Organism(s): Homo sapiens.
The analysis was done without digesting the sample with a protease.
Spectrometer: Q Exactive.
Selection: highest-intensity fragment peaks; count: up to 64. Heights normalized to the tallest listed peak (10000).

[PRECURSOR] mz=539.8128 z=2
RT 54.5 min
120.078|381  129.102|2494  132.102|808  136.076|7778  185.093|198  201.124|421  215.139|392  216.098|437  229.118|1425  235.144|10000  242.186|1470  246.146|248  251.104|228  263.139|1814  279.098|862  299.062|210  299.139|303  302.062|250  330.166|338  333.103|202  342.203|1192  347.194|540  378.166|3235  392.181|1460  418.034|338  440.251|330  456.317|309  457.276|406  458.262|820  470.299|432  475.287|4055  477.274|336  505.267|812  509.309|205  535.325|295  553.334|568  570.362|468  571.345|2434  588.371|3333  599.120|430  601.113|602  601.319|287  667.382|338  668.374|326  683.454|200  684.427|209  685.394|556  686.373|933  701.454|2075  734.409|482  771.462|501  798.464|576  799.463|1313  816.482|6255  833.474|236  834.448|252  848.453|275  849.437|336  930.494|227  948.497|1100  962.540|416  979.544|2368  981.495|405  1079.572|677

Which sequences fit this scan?
VYDLLKTNL
Probability correct: 99%

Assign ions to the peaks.
a2 = 235.144 | Y immonium = 136.076 | y7 = 816.482 | y4 = 475.287 | y5 = 588.371 | b3 = 378.166 | y5-NH3 = 571.345 | y8 = 979.544 | y6 = 701.454 | b2 = 263.139 | internal LK = 242.186 | internal YDL = 392.181 | y2-NH3 = 229.118 | y7-NH3 = 799.463 | internal DLL = 342.203 | internal YD = 279.098 | y4-NH3 = 458.262 | internal YDLL = 505.267 | y1 = 132.102 | y7-H2O = 798.464 | y3 = 347.194 | y5-H2O = 570.362 | internal TN = 216.098 | internal DLLK = 470.299 | y4-H2O = 457.276 | y3-NH3 = 330.166 | internal LLKT = 456.317 | y2 = 246.146 | b7 = 833.474 | internal YD-CO = 251.104 | b8-NH3 = 930.494 | y6-NH3 = 684.427

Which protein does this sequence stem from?
26S proteasome non-ATPase regulatory subunit 1 (PSMD1, Q99460), residues 493 to 501.

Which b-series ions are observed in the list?
b2, b3 and b7.

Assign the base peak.
Ion a2 is the peak at m/z 235.144: the first 2 residues (VY), charge 1+, minus CO.